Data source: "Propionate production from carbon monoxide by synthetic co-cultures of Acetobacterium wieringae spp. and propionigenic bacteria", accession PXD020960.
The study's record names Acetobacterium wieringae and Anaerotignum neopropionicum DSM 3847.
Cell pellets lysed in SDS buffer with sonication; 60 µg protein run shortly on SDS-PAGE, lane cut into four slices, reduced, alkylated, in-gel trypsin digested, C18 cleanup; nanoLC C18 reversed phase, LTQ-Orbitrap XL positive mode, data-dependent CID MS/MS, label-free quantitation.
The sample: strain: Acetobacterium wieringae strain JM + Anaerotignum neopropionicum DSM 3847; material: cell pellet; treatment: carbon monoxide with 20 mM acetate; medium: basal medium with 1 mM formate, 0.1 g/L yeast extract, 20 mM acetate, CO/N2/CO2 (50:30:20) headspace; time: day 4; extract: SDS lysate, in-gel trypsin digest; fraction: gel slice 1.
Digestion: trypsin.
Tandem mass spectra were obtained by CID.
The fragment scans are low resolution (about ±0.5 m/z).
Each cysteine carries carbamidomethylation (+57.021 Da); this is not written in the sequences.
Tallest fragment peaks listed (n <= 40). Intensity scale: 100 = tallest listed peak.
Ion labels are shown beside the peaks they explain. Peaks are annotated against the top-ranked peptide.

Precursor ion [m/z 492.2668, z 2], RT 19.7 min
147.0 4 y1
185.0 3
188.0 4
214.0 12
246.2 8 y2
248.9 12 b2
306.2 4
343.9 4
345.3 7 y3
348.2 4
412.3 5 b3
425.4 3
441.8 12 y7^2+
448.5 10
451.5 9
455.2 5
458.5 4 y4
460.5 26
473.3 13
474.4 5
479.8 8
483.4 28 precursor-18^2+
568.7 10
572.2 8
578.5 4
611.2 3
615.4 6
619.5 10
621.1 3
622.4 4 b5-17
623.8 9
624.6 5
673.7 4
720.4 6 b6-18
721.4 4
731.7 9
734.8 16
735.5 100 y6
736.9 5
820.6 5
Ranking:
1. TM(ox)YNIVVK: 99%
Mass error: +3.3 ppm
Intensity explained: 48%
Backbone bonds with an ion: 7 of 7
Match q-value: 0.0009
Protein match: Pyruvate kinase (pyk, A0A5D0WHD3)
Location: 325-332
Protein's organism: Acetobacterium wieringae
Precursor neutral mass: 982.519 Da